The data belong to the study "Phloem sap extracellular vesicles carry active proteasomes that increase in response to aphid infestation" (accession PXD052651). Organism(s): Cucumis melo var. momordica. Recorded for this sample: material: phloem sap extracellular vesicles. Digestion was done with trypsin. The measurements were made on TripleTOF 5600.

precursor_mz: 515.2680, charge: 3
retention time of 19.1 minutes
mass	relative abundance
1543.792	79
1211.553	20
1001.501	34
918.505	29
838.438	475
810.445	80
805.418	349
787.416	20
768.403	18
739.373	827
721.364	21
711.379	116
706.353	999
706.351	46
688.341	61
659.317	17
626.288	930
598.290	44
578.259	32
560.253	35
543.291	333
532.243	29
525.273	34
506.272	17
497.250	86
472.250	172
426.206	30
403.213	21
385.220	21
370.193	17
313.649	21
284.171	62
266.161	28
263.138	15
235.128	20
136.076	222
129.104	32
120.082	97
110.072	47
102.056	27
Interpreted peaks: y2 284.171, y3 385.220, y4 472.250, y5 543.291, y6 706.351, y7 805.418, y7++ 403.213, y8 918.505, b4 426.206, b5 497.250, b6 626.288, b6++ 313.649, b7 739.373, b7++ 370.193, b8 838.438, b9 1001.501, y1-H2O 129.104, y2-H2O 266.161, y5-H2O 525.273, y5-H2O++ 263.138, y6-H2O 688.341, y7-H2O 787.416, b7-H2O 721.364, a6 598.290, a7 711.379, a8 810.445, parent 1543.792, imm E 102.056, imm H 110.072, imm Y 136.076
Rank 1: RPGDAEIVYASTHK
ID confidence: 99%
Modifications: none
Molecular formula: C67H106N20O22
Monoisotopic mass: 1542.7791 Da
Share of listed intensity explained: 77%
Bonds covered: 9 of 13
Protein: UDP-glucose 4-epimerase (E5676_scaffold21G003950, A0A5A7TSN5)
Residues: 280-293
Protein's organism: Cucumis melo
Order not fixed by the main ion series: R1-D4, H13-K14